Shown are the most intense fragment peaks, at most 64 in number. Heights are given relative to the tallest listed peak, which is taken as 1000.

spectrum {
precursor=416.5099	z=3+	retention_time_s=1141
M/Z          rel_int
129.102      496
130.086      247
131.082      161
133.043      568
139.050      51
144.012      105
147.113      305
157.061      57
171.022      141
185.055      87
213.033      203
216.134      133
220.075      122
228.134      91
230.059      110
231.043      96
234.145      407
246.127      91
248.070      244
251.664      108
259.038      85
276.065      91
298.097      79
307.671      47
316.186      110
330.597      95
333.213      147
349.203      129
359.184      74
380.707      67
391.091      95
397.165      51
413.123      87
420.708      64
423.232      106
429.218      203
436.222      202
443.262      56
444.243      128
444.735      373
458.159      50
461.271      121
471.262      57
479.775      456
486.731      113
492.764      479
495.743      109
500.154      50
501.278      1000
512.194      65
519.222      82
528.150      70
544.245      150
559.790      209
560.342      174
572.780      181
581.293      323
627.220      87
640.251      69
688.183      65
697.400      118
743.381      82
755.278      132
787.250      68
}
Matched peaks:
y1-H2O+: 129.102
y1-NH3+: 130.086
a1+: 133.043
y1+: 147.113
y2-H2O+: 216.134
y2+: 234.145
a2+: 248.070
b2+: 276.065
y3-NH3+: 316.186
y3+: 333.213
y6++: 349.203
b3+: 391.091
C[Carbamidomethyl]HV internal: 397.165
DC[Carbamidomethyl]H internal: 413.123
y7-NH3++: 420.708
y7++: 429.218
y4-H2O+: 443.262
y4-NH3+: 444.243
b7++: 458.159
y4+: 461.271
y8++: 486.731
DC[Carbamidomethyl]HV internal: 512.194
DDC[Carbamidomethyl]H internal: 528.150
y9++: 544.245
y5+: 560.342
b5+: 688.183
y6+: 697.400
b6+: 787.250
Suggested sequence: C[Carbamidomethyl]DDC[Carbamidomethyl]HVQVSK
How sure: 99%
Could also be: none
Modified residues: carbamidomethylation on C1 and carbamidomethylation on C4
Elemental formula: C48H78N16O19S2
Cleavages seen: 9 of 9
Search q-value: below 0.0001
Protein match: NFX1-type zinc finger-containing protein 1-like (LOC113498514, A0A7E5W1E6)
Protein positions: 1382-1391
Order taken from the database: none

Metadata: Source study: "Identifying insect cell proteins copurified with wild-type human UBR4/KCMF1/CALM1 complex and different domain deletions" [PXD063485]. The biological source of the sample is Trichoplusia ni. Sample details: strain: High Five cells; material: purified recombinant human UBR4/KCMF1/CALM1 complex with copurified insect proteins; extract: HisTrap affinity and size-exclusion purification. Digestion of the proteins employed trypsin. Fragment spectra were generated by HCD and measured on Orbitrap Exploris 480.